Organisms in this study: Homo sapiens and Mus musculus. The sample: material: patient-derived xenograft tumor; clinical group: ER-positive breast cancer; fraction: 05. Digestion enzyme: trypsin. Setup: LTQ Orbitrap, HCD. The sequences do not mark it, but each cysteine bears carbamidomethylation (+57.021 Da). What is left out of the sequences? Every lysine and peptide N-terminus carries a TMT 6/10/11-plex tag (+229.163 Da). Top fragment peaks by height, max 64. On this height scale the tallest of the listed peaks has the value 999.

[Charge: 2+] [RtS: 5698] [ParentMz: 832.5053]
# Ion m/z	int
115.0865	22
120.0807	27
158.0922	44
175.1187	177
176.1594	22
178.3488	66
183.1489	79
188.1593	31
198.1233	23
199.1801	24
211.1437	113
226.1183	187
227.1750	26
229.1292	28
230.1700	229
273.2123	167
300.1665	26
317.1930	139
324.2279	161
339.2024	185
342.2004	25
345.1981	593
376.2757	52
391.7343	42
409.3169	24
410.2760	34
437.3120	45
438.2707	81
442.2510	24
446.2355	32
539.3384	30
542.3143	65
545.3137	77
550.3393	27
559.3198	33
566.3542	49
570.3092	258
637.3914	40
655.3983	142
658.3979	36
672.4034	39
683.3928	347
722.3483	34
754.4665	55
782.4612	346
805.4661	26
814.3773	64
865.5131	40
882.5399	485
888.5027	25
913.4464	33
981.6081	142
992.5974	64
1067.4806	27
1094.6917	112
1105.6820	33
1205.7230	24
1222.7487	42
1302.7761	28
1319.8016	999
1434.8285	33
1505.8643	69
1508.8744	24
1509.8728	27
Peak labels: 158.0922 is y1-NH3; 175.1187 is y1; 183.1489 is PI-CO internal; 198.1233 is PQ-CO internal; 199.1801 is IL-CO internal; 211.1437 is PI internal; 226.1183 is PQ internal; 227.1750 is IL internal; 229.1292 is y2-NH3; 230.1700 is cleaved tag; 300.1665 is y3-NH3; 317.1930 is y3; 324.2279 is PIL internal; 339.2024 is PQL internal; 345.1981 is b1; 437.3120 is PILI internal; 438.2707 is PQLV internal; 442.2510 is b2; 446.2355 is y4; 539.3384 is y10-NH3++; 542.3143 is a3; 559.3198 is y5; 566.3542 is PILIE internal; 570.3092 is b3; 637.3914 is PILIEA internal; 655.3983 is a4; 672.4034 is y6; 683.3928 is b4; 754.4665 is a5; 782.4612 is b5; 865.5131 is y8-NH3; 882.5399 is y8; 981.6081 is y9; 992.5974 is b7; 1094.6917 is y10; 1105.6820 is b8; 1205.7230 is y11-NH3; 1222.7487 is y11; 1302.7761 is y12-NH3; 1319.8016 is y12
Leading candidate: DPQLVPILIEAAR 90%
Formula: C73[13C]4H131N18[15N]O21
Precursor mass error: +5.3 ppm
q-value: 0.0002